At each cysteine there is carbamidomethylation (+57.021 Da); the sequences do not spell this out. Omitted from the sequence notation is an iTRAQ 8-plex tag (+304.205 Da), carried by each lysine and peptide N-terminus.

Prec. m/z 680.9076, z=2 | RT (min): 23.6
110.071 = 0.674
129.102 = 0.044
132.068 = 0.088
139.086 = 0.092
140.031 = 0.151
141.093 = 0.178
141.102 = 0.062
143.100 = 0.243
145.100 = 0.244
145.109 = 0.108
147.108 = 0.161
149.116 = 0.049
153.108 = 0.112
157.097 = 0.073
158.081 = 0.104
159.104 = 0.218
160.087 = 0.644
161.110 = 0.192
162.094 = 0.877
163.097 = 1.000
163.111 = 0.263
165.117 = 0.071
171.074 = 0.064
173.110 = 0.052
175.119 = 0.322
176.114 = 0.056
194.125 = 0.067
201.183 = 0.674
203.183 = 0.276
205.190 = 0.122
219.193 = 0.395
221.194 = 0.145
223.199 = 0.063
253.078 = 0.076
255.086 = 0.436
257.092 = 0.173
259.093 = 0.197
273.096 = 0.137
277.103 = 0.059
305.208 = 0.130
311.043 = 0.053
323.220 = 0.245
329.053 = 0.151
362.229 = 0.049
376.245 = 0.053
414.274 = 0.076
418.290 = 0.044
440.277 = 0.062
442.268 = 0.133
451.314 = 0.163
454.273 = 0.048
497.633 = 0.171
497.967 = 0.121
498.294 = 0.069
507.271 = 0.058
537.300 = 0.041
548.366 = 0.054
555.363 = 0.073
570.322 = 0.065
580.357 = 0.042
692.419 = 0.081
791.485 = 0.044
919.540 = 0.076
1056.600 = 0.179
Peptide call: HQVHGPLLR 75%
Identified fragments: 110.071: imm(H), 175.119: y1, 305.208: whole tag, 414.274: a1, 442.268: b1, 537.300: b7++, 555.363: y5, 570.322: b2, 692.419: y6, 791.485: y7, 919.540: y8, 1056.600: b7-NH3

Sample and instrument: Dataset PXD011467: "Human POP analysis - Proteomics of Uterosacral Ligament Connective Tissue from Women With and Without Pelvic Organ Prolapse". Organism of origin: Homo sapiens. The sample: material: uterosacral ligament connective tissue. The sample was digested using trypsin. The spectra were recorded on Q Exactive.